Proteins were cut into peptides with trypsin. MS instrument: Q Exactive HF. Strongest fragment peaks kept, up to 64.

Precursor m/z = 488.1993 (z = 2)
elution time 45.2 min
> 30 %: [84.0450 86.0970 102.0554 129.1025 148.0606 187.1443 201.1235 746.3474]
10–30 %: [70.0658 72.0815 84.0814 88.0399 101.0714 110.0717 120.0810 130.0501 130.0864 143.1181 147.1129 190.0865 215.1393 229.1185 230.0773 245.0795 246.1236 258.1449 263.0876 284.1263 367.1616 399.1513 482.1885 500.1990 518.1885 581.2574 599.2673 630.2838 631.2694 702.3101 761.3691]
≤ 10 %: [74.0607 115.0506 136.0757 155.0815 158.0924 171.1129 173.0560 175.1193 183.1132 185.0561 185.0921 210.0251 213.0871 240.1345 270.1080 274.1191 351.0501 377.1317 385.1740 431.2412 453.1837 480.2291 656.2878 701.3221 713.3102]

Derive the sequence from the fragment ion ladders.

The precursor's neutral mass is 974.384 Da, given m/z 488.1993 and charge 2+.

For the y series, read from the C-terminus and start from water plus a proton (19.018):
y1 148.0606: +129.0428 = E
y2 263.0876: +115.0270 = D
y 377.1317: +114.0441 = a mass that would fit N, or G + G
Remainder from the last y ion to MH+: 598.26 = a gap, not read here

b series | from N-terminus | start H+ (1.007):
b2 213.0871: +212.0798 = a mass that would fit D + P
b3 270.1080: +57.0209 = G
b4 399.1513: +129.0433 = E
b5 500.1990: +101.0477 = T
b6 599.2673: +99.0683 = V
b7 656.2878: +57.0205 = G
b8 713.3102: +57.0224 = G
Between the last b ion and the whole peptide (MH+ - H2O): 244.07 = a mass that would fit D + E, or M(+15.99) + P

Together the steps give [212.0798 Da]GETVGGDE, with each open stretch written as its mass.

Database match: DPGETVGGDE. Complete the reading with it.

212.0798 = DP (calculated 212.080)
Peptide mass: 974.383 Da (calculated).

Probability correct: 99%
Peak labels:
70.0658,P immonium
72.0815,V immonium
74.0607,T immonium
84.0450,E-H2O immonium
88.0399,a1+
102.0554,E immonium
130.0501,y1-H2O+
148.0606,y1+
185.0921,a2+
213.0871,b2+
230.0773,internal GGD
240.1345,internal TVG-H2O
245.0795,y2-H2O+
258.1449,internal TVG
263.0876,y2+
270.1080,b3+
284.1263,internal PGE
377.1317,y4+
385.1740,internal PGET
399.1513,b4+
482.1885,b5-H2O+
500.1990,b5+
581.2574,b6-H2O+
599.2673,b6+
656.2878,b7+
713.3102,b8+